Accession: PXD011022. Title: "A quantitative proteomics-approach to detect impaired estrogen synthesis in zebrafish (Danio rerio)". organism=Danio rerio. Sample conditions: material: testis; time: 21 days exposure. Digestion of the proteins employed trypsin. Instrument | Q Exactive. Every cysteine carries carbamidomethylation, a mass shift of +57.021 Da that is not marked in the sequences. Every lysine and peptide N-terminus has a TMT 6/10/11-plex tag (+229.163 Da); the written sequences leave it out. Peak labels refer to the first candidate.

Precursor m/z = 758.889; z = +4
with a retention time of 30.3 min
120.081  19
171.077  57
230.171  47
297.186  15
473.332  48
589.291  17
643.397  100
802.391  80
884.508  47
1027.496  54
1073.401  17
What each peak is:
* 120.081 = Imm-F
* 171.077 = internal P[Oxidation]G
* 230.171 = tag ion
* 473.332 = y2
* 643.397 = y4
* 802.391 = b7
* 884.508 = y7
* 1027.496 = b10
Call: GADGNTGPAGPAGPLGSAGPP[Oxidation]GFP[Oxidation]GAP[Oxidation]GPK (confidence 0.30) or anything else (confidence 0.70)
Observed mass: 3031.527 Da